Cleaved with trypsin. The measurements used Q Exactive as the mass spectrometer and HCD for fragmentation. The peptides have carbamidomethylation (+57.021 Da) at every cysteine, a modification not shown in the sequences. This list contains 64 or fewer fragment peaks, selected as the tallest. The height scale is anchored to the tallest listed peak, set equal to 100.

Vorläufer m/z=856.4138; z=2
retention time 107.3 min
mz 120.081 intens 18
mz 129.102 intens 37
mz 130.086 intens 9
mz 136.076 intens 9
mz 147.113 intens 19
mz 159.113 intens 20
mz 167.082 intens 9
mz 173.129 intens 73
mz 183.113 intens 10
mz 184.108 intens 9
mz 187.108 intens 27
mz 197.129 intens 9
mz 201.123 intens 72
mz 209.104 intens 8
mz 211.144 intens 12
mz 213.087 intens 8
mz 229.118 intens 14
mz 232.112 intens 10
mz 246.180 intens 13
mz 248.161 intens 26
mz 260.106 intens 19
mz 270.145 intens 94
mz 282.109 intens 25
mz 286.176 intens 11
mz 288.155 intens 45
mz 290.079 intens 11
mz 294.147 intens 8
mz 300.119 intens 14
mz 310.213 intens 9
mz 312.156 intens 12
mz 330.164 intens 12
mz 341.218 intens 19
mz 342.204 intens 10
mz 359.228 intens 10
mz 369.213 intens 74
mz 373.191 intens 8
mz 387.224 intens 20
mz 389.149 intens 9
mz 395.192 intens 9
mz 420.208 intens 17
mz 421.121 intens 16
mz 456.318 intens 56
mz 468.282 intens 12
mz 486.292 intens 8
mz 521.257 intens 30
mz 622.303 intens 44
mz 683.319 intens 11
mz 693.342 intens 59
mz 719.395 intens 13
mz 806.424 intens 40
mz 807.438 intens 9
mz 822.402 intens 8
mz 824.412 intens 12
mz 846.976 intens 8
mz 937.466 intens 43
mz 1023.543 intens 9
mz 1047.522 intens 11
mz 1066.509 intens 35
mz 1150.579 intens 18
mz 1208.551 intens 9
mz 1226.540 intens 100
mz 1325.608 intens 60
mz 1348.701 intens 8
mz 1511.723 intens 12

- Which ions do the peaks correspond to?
  y1 at 147.113, y2 at 248.161, y4 at 420.208, y5 at 521.257, y6 at 622.303, y7 at 693.342, y8 at 806.424, y9 at 937.466, y10 at 1066.509, y11 at 1226.540, y12 at 1325.608, b2 at 201.123, b3 at 288.155, b4 at 387.224, b5 at 486.292, y1-H2O at 129.102, y1-NH3 at 130.086, b2-H2O at 183.113, b3-H2O at 270.145, b4-H2O at 369.213, b5-H2O at 468.282, a2 at 173.129, a4 at 359.228, internal SV-CO at 159.113, internal SV at 187.108, internal VC-CO at 232.112, internal VC at 260.106, internal SVV at 286.176, internal CE at 290.079, internal VCE at 389.149, internal CEM at 421.121

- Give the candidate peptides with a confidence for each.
  SLSVVCEMLATTGDTK
Posterior probability: 99%

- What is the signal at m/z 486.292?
  Ion b5 is the peak at m/z 486.292: the first 5 residues (SLSVV), charge 1+.

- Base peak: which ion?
  Ion: y11. m/z: 1226.540. Corresponds to the last 11 residues (CEMLATTGDTK), charge 1+.